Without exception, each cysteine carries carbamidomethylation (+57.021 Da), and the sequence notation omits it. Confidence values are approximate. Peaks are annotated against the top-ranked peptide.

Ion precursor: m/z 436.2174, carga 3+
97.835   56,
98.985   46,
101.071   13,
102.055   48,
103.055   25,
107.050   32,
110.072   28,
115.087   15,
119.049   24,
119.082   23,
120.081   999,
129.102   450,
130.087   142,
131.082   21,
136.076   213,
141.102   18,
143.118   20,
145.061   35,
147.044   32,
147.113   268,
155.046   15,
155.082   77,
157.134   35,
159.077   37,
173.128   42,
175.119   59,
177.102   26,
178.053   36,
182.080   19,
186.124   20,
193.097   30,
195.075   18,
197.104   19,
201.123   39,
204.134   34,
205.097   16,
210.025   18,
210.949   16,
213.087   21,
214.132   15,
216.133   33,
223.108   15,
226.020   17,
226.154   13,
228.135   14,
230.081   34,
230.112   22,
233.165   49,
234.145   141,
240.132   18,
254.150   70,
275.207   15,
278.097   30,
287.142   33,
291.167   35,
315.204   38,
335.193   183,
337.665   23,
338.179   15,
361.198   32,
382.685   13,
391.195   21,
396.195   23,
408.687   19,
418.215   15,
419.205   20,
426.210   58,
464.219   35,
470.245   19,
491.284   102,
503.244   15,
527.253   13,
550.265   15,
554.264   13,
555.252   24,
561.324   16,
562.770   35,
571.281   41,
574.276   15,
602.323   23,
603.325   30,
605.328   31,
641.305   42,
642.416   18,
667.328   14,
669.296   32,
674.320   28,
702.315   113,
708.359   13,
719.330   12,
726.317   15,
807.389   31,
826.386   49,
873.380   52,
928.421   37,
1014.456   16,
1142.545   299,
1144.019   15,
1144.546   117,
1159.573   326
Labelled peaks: 102.055 -> E immonium; 120.081 -> F immonium; 129.102 -> y1-H2O; 130.087 -> y1-NH3; 147.113 -> y1; 173.128 -> int. VT-CO; 177.102 -> a2; 201.123 -> int. VT; 205.097 -> b2; 213.087 -> int. PD; 214.132 -> int. GR; 216.133 -> y2-H2O; 234.145 -> y2; 287.142 -> b5^2; 335.193 -> y3; 361.198 -> b3; 408.687 -> b7^2; 426.210 -> int. GRPD; 491.284 -> y5; 571.281 -> y11-H2O^2; 605.328 -> y6; 702.315 -> b6; 873.380 -> b8; 1159.573 -> y11
Rank 1: FGRPDENGVTSK
Conf.: 99%
Other contenders: none
Matched intensity: 56%; Cleavages seen: 10 of 11; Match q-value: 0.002; From protein: Peptidase M1 membrane alanine aminopeptidase domain-containing protein (SAMN05444388_101130, A0A1M5FVS1); Protein's organism: Flavobacterium johnsoniae; Precursor neutral mass: 1305.630 Da; Termini: one end was not made by the enzyme

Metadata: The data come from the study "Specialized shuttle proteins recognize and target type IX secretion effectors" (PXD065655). Species of origin: Flavobacterium johnsoniae. Sample conditions: strain: CJ1827 (streptomycin-resistant derivative of ATCC 17061); material: cell lysate; medium: Casitone Yeast Extract (CYE); extract: anti-GFP co-immunoprecipitation after DSSO cross-linking. The proteins had been digested by trypsin. The data come from Q Exactive Plus. Charge deconvolution was applied to those fragments whose charge was readable.